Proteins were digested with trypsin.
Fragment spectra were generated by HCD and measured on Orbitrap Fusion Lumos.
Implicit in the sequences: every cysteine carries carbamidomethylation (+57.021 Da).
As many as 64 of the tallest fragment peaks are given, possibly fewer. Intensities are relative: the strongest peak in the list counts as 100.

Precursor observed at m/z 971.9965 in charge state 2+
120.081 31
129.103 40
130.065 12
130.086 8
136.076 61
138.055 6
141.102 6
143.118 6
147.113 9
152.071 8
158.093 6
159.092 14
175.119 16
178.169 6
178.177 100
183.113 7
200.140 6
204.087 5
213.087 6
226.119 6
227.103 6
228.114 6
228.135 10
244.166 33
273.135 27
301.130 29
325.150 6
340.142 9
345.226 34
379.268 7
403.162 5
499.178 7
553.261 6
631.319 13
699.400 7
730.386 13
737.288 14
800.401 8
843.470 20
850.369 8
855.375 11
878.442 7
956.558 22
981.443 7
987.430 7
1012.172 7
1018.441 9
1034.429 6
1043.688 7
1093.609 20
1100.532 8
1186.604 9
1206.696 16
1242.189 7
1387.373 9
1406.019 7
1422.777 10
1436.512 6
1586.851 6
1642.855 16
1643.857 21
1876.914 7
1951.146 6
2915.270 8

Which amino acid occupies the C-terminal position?
Arginine [R].

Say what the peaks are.
136.08,imm. Y
345.23,y3
301.13,b2
273.14,a2
956.56,y9
1643.86,y15 M+1
1093.61,y10
843.47,y8
175.12,y1
1206.70,y11
1642.86,y15
737.29,b6
631.32,y6
730.39,y7
1422.78,y13
340.14,b3-H2O
1100.53,b9
850.37,b7
987.43,b8
158.09,y1-NH3

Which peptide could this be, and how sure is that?
HYGYTDLHLLVGNDGLR
Confidence: near certain, 99%
Other possibilities: nothing close

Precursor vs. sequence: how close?
The error is +4.5 ppm relative to the theoretical m/z of 971.9921.